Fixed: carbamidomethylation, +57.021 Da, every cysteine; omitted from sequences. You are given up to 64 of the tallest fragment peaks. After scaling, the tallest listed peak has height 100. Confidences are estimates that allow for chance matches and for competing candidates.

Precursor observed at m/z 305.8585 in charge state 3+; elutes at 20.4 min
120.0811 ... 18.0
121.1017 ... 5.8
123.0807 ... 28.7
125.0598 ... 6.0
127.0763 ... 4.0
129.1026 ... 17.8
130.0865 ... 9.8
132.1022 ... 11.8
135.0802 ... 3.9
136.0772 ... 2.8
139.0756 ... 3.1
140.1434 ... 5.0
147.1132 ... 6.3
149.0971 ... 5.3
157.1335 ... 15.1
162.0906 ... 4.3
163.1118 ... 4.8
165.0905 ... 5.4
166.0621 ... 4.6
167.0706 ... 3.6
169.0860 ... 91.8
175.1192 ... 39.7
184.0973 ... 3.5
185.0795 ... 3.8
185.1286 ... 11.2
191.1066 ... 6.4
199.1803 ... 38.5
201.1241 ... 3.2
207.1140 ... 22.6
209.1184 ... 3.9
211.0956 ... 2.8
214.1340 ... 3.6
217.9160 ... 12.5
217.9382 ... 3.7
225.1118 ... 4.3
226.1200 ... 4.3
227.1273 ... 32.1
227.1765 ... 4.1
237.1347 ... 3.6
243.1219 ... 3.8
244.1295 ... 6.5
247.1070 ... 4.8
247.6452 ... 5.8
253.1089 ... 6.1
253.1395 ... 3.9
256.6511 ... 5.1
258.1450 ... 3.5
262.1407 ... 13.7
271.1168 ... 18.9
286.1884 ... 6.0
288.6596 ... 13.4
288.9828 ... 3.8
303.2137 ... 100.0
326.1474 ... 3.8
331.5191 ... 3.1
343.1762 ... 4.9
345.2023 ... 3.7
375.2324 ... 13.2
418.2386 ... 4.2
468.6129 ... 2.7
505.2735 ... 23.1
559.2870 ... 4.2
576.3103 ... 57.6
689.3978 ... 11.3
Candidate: ILLASDKR (50%) / IILASDKR (50%)
Leucine and isoleucine cannot be told apart here.
Assigned peaks, taking the likeliest candidate: {"303.21": "y2", "576.31": "y5", "175.12": "y1", "199.18": "a2", "505.27": "y4", "288.66": "y5^2", "689.40": "y6", "286.19": "y2-NH3", "559.29": "y5-NH3", "418.24": "y3", "227.18": "b2", "253.14": "y4^2", "345.20": "y6^2"}

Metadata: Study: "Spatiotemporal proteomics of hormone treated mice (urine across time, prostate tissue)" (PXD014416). The sample under study is from Mus musculus. The sample: material: urine; treatment: untreated (before hormone pellet); time: 0 weeks. Digestion was done with trypsin. Spectra were acquired by HCD fragmentation; the instrument was Q Exactive.